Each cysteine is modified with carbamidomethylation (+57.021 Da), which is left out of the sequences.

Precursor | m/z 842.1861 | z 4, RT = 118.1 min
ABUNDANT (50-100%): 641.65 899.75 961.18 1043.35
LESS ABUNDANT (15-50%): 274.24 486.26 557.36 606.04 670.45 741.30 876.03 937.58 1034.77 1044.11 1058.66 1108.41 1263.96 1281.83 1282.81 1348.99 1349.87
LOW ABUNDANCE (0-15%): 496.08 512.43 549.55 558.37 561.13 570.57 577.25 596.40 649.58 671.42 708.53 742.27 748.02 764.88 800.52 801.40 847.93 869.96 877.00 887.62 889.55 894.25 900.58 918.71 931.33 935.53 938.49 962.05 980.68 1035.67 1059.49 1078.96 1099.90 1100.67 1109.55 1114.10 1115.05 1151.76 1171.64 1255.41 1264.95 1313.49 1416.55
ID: RVINLPLDSMAAPWETGDTFPDVVAIAPDVR [90%]
Calculated monoisotopic mass: 3364.7126 Da
Share of listed intensity explained: 52%
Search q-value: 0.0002
Precursor neutral mass: 3364.715 Da
Fragment ions:
y2 274.24
y4 486.26
y5 557.36
y5+i 558.37
b10^2 570.57
b5 596.40
b11^2 606.04
b12^2 641.65
y6 670.45
y6+i 671.42
y7 741.30
y7+i 742.27
b15^2 847.93
a9 980.68
b19^2 1034.77
y19^2 1043.35
y20^2 1078.96
b20^2 1108.41
y21^2 1114.10
y11 1151.76
b23^2 1263.96
b12 1281.83
b12+i 1282.81
b24^2 1313.49
b25^2 1348.99

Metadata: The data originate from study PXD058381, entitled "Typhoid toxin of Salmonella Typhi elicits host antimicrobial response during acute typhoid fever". Sample origin: Homo sapiens. enzyme=trypsin. Acquisition: CID on LTQ Orbitrap Elite. Fragment m/z values are accurate only to about 0.5.